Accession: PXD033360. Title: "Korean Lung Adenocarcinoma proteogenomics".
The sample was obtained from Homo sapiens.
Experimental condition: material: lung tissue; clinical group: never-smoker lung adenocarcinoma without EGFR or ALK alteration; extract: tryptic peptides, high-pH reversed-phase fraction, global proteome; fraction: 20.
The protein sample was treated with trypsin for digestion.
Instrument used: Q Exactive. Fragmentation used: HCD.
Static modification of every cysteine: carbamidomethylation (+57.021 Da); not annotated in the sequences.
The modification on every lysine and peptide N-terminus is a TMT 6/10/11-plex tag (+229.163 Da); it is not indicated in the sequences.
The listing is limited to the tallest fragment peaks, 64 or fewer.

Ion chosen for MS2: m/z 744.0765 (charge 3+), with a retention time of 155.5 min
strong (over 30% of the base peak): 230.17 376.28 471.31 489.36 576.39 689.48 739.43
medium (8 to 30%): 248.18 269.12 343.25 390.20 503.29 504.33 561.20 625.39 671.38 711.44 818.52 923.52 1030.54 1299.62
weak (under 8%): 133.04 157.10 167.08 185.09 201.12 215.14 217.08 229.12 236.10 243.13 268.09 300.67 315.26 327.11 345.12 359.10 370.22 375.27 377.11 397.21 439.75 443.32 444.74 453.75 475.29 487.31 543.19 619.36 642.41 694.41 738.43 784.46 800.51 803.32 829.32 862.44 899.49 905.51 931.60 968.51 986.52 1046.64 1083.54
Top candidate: IQPGNPSCTDLELSLK [0.99]
Calculated mass: 2229.2081 Da | Error: -0.2 ppm | Bond coverage: 13 of 15 | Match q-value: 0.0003 | Protein: AP-1 complex subunit beta-1 (AP1B1, Q10567) | Location: 914-929 | Organism: Homo sapiens | Order not shown by the fragments: P3-G4, P6-S7
Ions assigned:
739.43 → b5
471.31 → b2
376.28 → y1
576.39 → y3
230.17 → whole tag
489.36 → y2
689.48 → y4
343.25 → b1
561.20 → internal-PSCTD
818.52 → y5
711.44 → a5
625.39 → b4
923.52 → b7
1299.62 → b10
269.12 → internal-PGN
315.26 → a1
133.04 → immonium C(cam)
377.11 → internal-CTD
201.12 → internal-LS
931.60 → y6
215.14 → internal-LE-CO
243.13 → internal-LE
327.11 → internal-PSC-H2O
800.51 → y5-H2O
905.51 → b7-H2O
359.10 → internal-CTD-H2O
185.09 → internal-PS
443.32 → a2
1083.54 → b8
157.10 → internal-PS-CO
217.08 → internal-TD
167.08 → internal-PS-H2O
345.12 → internal-PSC
229.12 → internal-DL
1046.64 → y7